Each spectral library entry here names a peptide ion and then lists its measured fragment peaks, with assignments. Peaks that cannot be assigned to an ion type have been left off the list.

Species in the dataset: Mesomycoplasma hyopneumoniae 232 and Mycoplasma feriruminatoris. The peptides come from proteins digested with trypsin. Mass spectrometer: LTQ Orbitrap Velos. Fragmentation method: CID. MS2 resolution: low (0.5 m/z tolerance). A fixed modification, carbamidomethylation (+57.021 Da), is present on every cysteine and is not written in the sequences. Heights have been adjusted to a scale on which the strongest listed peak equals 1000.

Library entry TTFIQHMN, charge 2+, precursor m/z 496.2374
175.02 123 = a2
203.08 168 = b2
332.19 204 = b3-18
350.19 114 = b3
395.27 315 = y6^2
401.22 189 = y3
402.42 51 = y3 iso1
463.35 144 = b4
512.22 87 = y4-17
529.26 375 = y4
530.32 65 = y4 iso1
591.35 74 = b5
642.35 428 = y5
643.46 113 = y5 iso1
728.35 56 = b6
772.37 63 = y6-17
789.42 1000 = y6
790.45 251 = y6 iso1
859.56 117 = b7
860.48 53 = b7 iso1
P(correct): 99%

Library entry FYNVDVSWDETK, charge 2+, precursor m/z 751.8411
283.10 148 = a2
311.17 113 = b2
377.19 51 = y3
425.19 259 = b3
426.21 51 = b3 iso1
492.24 125 = y4
496.25 158 = a4
524.26 137 = b4
525.31 54 = b4 iso1
622.37 117 = b5-17
639.30 196 = b5
678.42 241 = y5
679.36 71 = y5 iso1
721.30 283 = b6-17
722.38 110 = b6-17 iso1
765.38 728 = y6
766.40 162 = y6 iso1
825.49 51 = b7
864.42 372 = y7
865.44 123 = y7 iso1
961.47 89 = y8-18
979.47 1000 = y8
980.45 289 = y8 iso1
1078.54 252 = y9
1079.55 65 = y9 iso1
1175.60 52 = y10-17
1192.56 473 = y10
1193.57 207 = y10 iso1
P(correct): 99%

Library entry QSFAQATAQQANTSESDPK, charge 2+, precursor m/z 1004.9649
417.20 203 = b4-17
545.33 198 = b5-17
616.34 312 = b6-17
662.35 202 = y6
788.53 224 = b8-17 or y15^2
877.39 551 = y8
897.76 355 = y17^2
933.50 235 = b9
948.55 588 = y9
949.54 256 = y9 iso1
1059.55 252 = y10-17
1076.47 623 = y10
1077.62 275 = y10 iso1
1115.69 263 = b11-17
1204.77 1000 = y11
1205.68 342 = y11 iso1
1275.73 583 = y12
1276.71 202 = y12 iso1
1376.76 578 = y13
1377.65 382 = y13 iso1
1447.63 236 = y14
1448.79 243 = y14 iso1
1747.82 330 = b17-18
1748.80 333 = b17-18 iso1
1765.88 248 = b17
P(correct): 99%

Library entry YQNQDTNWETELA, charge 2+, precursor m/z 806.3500
534.29 177 = b4
562.37 189 = y5
649.33 179 = b5
733.35 106 = b6-17
748.34 408 = y6
750.32 421 = b6
846.51 80 = b7-18
847.49 168 = b7-17
862.40 285 = y7
864.46 238 = b7
963.58 166 = y8
1033.47 198 = b8-17
1050.47 581 = b8
1060.56 68 = y9-18
1078.59 189 = y9
1179.61 539 = b9
1263.60 78 = b10-17
1280.67 155 = b10
1392.66 104 = b11-17
1409.71 1000 = b11
P(correct): 99%

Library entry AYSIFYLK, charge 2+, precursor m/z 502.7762
207.05 244 = a2
235.07 248 = b2
322.13 59 = b3
376.72 279 = y6-18^2
417.22 96 = b4-18
423.27 67 = y3
467.32 126 = y7^2
564.32 30 = b5-18
570.33 389 = y4
571.36 78 = y4 iso1
683.42 164 = y5
752.44 217 = y6-18
770.47 1000 = y6
771.50 117 = y6 iso1
840.46 44 = b7-18
P(correct): 99%

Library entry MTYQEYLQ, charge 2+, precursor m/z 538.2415
243.13 32 = y2-17
260.12 335 = y2
378.19 38 = b3-18
396.13 40 = b3
423.22 339 = y3
507.09 123 = b4-17
552.35 102 = y4
553.33 30 = y4 iso1
635.33 67 = b5-18
653.23 453 = b5
654.19 38 = b5 iso1
680.36 36 = y5
798.31 117 = b6-18
816.28 626 = b6
817.35 73 = b6 iso1
911.37 261 = b7-18
929.39 1000 = b7
930.41 91 = b7 iso1
P(correct): 99%